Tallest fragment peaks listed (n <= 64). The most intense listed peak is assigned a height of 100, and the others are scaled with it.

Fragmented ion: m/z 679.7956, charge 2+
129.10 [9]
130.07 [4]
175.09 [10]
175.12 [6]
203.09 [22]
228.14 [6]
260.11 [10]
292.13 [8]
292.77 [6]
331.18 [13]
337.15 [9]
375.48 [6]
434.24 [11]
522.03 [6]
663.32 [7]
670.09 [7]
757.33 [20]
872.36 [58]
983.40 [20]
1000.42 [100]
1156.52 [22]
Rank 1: MAGVQDC[+57.0215]YTSAR
ID confidence: 99%
Molecular formula: C54H87N17O20S2; Theoretical neutral mass: 1357.5755 Da; Share of listed intensity explained: 79%; Backbone bonds with an ion: 7 of 11; Neutral mass: 1357.577 Da; Residues whose order the peaks leave open: M1-A2, C7-Y8, T9-A11
What each peak is:
ion	m/z
y8	1000.42
y7	872.36
b2	203.09
y10	1156.52
y8-17	983.40
y6	757.33
y4	434.24
b3	260.11
a2	175.09
y1	175.12
VQ internal	228.14

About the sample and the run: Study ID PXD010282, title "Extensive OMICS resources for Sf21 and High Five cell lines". The study's record names Spodoptera frugiperda and Trichoplusia ni. The sample: strain: High Five; material: cells; extract: tryptic peptides, high pH reversed-phase prefractionated; method: MaxQuant Andromeda peak list, HCD FTMS. The peptides result from digestion with trypsin. Fragment m/z values are singly charged equivalents where a charge could be assigned, and as recorded otherwise.